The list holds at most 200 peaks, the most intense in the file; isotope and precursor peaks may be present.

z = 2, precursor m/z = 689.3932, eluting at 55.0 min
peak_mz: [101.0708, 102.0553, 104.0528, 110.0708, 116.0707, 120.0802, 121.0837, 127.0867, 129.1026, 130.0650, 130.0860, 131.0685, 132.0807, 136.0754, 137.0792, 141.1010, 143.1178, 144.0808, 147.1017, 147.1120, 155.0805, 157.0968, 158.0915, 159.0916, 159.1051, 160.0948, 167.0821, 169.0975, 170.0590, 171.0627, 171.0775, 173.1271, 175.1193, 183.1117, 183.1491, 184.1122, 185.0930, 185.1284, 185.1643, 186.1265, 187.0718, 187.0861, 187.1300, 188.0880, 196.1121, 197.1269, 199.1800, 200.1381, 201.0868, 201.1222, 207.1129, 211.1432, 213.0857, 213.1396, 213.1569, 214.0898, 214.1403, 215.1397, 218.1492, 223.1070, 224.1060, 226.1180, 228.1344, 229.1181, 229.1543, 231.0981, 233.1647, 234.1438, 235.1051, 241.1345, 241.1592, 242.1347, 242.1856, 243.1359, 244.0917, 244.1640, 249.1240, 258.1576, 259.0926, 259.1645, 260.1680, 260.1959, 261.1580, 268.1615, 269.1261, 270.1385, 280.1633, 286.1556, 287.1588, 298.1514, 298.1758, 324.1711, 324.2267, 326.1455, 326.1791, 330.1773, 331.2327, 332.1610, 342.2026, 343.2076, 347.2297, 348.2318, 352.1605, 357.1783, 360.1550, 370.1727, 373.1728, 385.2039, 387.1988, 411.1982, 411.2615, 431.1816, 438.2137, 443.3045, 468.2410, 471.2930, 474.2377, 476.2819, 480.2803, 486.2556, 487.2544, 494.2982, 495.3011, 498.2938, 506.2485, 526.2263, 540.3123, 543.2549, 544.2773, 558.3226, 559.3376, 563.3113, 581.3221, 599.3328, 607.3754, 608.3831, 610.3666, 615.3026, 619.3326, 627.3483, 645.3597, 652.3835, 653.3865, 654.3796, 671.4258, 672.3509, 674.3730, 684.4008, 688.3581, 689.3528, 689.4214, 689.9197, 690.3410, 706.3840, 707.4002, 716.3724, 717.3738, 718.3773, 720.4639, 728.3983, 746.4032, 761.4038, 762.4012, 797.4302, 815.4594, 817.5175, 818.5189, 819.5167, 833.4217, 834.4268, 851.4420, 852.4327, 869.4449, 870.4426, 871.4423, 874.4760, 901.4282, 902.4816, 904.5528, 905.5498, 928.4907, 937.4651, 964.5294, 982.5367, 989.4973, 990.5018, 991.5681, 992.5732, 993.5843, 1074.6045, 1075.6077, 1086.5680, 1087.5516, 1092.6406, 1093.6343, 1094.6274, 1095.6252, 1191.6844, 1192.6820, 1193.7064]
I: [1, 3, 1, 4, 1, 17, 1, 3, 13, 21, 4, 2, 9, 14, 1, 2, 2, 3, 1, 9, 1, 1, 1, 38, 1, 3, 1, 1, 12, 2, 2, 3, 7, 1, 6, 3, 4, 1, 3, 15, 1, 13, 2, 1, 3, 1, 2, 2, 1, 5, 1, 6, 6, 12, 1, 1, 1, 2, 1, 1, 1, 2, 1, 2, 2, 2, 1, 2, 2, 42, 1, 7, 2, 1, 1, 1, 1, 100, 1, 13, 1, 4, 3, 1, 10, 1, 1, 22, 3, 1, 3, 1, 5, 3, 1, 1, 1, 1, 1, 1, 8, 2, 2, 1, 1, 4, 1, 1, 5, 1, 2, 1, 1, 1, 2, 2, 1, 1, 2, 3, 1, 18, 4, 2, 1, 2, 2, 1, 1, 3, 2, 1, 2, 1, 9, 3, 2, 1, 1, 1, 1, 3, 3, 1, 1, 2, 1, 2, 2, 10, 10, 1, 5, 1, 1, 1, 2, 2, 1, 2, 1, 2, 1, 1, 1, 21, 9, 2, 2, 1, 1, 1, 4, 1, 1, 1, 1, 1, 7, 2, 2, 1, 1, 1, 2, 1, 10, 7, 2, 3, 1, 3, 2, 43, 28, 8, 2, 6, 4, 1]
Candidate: WVTSSPIIFSLK - near certain, 99%
Formula: C67H104N14O17; Calculated mass: 1376.7704 Da; Error: +1.1 ppm; Backbone bonds with an ion: 11 of 11; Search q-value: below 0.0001; Observed mass: 1376.772 Da; Residues whose order the peaks leave open: none
Peak assignments: 120.0802: imm. F, 121.0837: imm. F isotope, 129.1026: y1-H2O, 130.0860: y1-NH3, 147.1120: y1, 157.0968: internal-SP-CO, 159.0916: imm. W, 160.0948: imm. W isotope, 167.0821: internal-SP-H2O, 173.1271: internal-VT-CO, 183.1117: internal-VT-H2O, 183.1491: internal-PI-CO, 185.0930: internal-SP, 201.1222: internal-VT, 207.1129: internal-FS-CO, 211.1432: internal-PI, 233.1647: internal-IF-CO, 235.1051: internal-FS, 242.1856: y2-H2O, 258.1576: a2, 260.1959: y2, 261.1580: internal-IF, 280.1633: internal-SPI-H2O, 286.1556: b2, 287.1588: b2 isotope, 298.1758: internal-SPI, 324.2267: internal-PII, 347.2297: y3, 348.2318: y3 isotope, 373.1728: internal-TSSP, 387.1988: b3, 411.2615: internal-SPII, 471.2930: internal-PIIF, 474.2377: b4, 476.2819: y4-H2O, 494.2982: y4, 495.3011: y4 isotope, 543.2549: b5-H2O, 607.3754: y5, 608.3831: y5 isotope, 720.4639: y6, 817.5175: y7, 818.5189: y7 isotope, 819.5167: y7 2nd isotope, 904.5528: y8, 905.5498: y8 isotope, 991.5681: y9, 992.5732: y9 isotope, 993.5843: y9 2nd isotope, 1074.6045: y10-H2O, 1075.6077: y10-H2O isotope, 1092.6406: y10, 1093.6343: y10 isotope, 1191.6844: y11, 1192.6820: y11 isotope

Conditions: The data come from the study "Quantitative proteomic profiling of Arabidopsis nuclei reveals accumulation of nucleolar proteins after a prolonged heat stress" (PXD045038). Biological source: Arabidopsis thaliana. The sample: strain: Col-0; material: seedling nuclei; time: 15-day-old seedlings; medium: MS medium with 1% sucrose; extract: nuclear protein extract. Protein cleavage by trypsin. The peptides were measured on Q Exactive Plus.